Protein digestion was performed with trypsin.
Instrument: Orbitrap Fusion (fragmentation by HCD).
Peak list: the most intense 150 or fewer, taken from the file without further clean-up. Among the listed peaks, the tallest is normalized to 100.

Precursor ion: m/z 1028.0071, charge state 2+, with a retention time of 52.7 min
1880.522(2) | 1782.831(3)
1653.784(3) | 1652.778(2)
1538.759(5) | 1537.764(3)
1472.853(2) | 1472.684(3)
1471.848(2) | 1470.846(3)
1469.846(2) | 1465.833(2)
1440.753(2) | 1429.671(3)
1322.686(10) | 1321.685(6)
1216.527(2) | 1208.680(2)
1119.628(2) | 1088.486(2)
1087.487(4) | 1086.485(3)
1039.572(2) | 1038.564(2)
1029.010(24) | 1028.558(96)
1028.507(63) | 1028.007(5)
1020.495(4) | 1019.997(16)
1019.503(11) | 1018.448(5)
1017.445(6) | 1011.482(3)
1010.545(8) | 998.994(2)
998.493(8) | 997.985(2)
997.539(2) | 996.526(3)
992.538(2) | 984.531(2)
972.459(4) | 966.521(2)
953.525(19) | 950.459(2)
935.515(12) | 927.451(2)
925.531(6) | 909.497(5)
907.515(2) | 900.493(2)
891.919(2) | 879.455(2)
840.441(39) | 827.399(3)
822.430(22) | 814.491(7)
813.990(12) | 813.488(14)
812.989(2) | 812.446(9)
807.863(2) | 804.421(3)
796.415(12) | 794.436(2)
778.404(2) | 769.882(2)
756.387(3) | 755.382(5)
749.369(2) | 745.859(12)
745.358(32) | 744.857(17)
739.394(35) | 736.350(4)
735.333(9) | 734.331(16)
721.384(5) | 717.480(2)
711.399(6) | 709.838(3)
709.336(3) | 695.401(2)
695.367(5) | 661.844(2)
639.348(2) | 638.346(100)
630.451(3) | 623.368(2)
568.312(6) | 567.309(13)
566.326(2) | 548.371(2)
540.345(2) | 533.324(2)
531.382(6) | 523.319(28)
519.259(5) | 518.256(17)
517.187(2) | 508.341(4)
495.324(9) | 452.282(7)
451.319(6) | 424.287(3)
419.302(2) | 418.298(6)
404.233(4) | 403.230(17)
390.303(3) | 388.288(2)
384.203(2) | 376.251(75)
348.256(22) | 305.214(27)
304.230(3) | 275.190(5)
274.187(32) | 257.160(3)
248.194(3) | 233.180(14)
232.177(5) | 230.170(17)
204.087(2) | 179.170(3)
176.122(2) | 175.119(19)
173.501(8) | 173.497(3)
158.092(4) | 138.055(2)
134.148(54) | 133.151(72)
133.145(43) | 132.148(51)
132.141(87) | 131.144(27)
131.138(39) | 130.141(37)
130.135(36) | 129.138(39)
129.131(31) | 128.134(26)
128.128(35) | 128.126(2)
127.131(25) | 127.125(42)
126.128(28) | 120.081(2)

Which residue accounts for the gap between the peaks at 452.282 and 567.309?
Observed difference: 115.027. Matching residue: aspartate (D). Residue mass: 115.027.

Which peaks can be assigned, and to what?
120.081,Imm-F
126.128,tag reporter
127.125,tag reporter
127.131,tag reporter
128.126,tag reporter
128.128,tag reporter
128.134,tag reporter
129.131,tag reporter
129.138,tag reporter
130.135,tag reporter
130.141,tag reporter
131.138,tag reporter
131.144,tag reporter
132.141,tag reporter
132.148,tag reporter
133.145,tag reporter
133.151,tag reporter
134.148,tag reporter
158.092,y1-NH3
175.119,y1
176.122,y1 13C
257.160,y2-NH3
274.187,y2
275.190,y2 13C
305.214,whole tag
403.230,y3
404.233,y3 13C
424.287,a1
452.282,b1
518.256,y4
519.259,y4 13C
567.309,b2
568.312,b2 13C
638.346,b3
639.348,b3 13C
709.336,y12(2+)
709.838,y12(2+) 13C
734.331,y6
735.333,y6 13C
736.350,y13-NH3(2+)
744.857,y13(2+)
1017.445,y9
1018.448,y9 13C
1019.503,precursor-NH3(2+)
1019.997,precursor-NH3(2+) 13C
1020.495,precursor-NH3(2+) 13C2
1028.007,precursor(2+)
1038.564,b6
1039.572,b6 13C
1321.685,b9
1537.764,b11
1538.759,b11 13C
1652.778,b12
1653.784,b12 13C

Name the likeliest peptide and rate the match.
[+304.2071]-FDAPFRPADTDDEVR (99%)

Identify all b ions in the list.
b1, b2, b3, b6, b9, b11 and b12.